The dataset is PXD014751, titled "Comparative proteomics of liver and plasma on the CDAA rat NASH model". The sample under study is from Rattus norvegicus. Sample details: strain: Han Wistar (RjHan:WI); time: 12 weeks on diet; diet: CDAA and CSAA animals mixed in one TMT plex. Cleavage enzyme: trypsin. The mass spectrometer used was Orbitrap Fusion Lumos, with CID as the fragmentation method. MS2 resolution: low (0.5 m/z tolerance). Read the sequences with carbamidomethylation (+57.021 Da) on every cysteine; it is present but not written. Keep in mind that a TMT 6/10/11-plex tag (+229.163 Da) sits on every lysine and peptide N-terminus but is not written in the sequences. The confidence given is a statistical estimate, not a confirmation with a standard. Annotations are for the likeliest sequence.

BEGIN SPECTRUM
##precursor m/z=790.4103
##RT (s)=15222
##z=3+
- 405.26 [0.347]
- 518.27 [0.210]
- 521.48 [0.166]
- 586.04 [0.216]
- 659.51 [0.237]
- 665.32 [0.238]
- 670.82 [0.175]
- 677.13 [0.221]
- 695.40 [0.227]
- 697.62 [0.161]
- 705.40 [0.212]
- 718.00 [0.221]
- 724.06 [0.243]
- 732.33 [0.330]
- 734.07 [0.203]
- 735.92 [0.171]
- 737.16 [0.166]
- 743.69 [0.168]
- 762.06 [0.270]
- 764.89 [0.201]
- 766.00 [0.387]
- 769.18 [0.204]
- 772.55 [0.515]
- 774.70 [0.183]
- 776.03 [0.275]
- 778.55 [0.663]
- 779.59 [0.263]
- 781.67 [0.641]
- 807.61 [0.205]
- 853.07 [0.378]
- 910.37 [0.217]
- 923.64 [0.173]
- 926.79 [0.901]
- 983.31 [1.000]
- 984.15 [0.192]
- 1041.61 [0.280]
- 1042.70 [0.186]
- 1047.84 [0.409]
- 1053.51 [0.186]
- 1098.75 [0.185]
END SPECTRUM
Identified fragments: y3 405.26; y4 518.27; b9^2+ 586.04; b10^2+ 659.51; y5 665.32; b4-H2O 695.40; b11^2+ 724.06; y13^2+ 778.55; b13^2+ 853.07; y7 923.64; b14^2+ 926.79; b15^2+ 983.31; b8 1041.61; b8 13C 1042.70; b16^2+ 1047.84
Potential peptides:
  WLLATAGVEFEEEFLETR 0.90
Molecular formula: C107[13C]4H166N23[15N]O33
Monoisotopic mass: 2368.2154 Da
Intensity explained: 48%
Backbone bonds with an ion: 9 of 17
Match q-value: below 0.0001